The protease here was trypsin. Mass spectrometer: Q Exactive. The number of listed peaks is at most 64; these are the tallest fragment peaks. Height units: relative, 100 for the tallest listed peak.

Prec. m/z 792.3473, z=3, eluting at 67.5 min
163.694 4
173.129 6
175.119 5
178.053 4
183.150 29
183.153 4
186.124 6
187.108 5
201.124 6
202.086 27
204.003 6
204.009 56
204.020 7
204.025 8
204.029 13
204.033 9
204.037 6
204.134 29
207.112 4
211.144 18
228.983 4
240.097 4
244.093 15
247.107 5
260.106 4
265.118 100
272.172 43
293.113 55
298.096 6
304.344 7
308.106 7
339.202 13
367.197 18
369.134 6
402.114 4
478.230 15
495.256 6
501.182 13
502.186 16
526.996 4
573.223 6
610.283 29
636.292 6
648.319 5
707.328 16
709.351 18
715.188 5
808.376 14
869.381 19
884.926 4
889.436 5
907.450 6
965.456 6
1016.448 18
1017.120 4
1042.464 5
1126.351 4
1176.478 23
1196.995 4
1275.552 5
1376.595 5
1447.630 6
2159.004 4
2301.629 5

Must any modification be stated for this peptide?
Affirmative: carbamidomethylation on C6, carbamidomethylation on C11 and carbamidomethylation on C13.

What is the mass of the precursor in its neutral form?
2374.020 Da, found by subtracting 1.00728 from the m/z and multiplying the difference by 3.

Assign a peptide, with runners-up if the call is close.
YEPLQC(cam)HATVC(cam)FC(cam)VDQYGK (99%)

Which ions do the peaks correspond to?
204.134	y2
367.197	y3
495.256	y4
610.283	y5
709.351	y6
869.381	y7
1016.448	y8
1176.478	y9
1275.552	y10
1376.595	y11
1447.630	y12
293.113	b2
186.124	y2-H2O
187.108	y2-NH3
478.230	y4-NH3
265.118	a2
173.129	int TV-CO
183.150	int PL-CO
201.124	int TV
211.144	int PL
244.093	int DQ
260.106	int VC(cam)
298.096	int C(cam)H
308.106	int C(cam)F
339.202	int PLQ
369.134	int C(cam)HA
636.292	int PLQC(cam)H
707.328	int PLQC(cam)HA

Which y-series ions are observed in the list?
y2, y3, y4, y5, y6, y7, y8, y9, y10, y11 and y12.

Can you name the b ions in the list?
b2.